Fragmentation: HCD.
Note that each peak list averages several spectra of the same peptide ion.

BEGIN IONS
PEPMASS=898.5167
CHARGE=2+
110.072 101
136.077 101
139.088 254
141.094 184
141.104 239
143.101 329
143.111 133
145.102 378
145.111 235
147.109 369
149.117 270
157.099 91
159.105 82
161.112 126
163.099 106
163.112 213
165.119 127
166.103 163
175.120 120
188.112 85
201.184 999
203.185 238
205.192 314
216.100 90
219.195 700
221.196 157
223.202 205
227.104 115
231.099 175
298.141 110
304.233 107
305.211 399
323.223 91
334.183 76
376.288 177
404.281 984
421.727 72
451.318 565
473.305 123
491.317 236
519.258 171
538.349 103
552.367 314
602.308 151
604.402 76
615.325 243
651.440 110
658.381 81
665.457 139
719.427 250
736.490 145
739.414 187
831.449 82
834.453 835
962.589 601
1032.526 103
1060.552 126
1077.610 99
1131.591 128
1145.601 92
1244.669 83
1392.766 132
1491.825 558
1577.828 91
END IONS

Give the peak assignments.
451.318: y1 +K(itraq8)
552.367: y2 +T
665.457: y3 +L
736.490: y4 +A
962.589: y6 +PE
1077.610: y7 +D
1392.766: y10 +SLD
404.281: b1 +(itraq8)-V
491.317: b2 +S
604.402: b3 +L
719.427: b4 +D
834.453: b5 +D
1060.552: b7 +PE
1131.591: b8 +A
1244.669: b9 +L
473.305: b2-18
376.288: a1
298.141: internal PEA
305.211: cleaved tag

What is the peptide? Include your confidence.
1. (itraq8)-VSLDDPEALTK(itraq8) (prob. 0.99)

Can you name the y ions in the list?
y1, y2, y3, y4, y6, y7 and y10.

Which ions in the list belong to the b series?
b1, b2, b3, b4, b5, b7, b8 and b9.

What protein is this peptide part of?
Carbamoyl phosphate synthase large chain (carB, P00968), residues 413 to 423.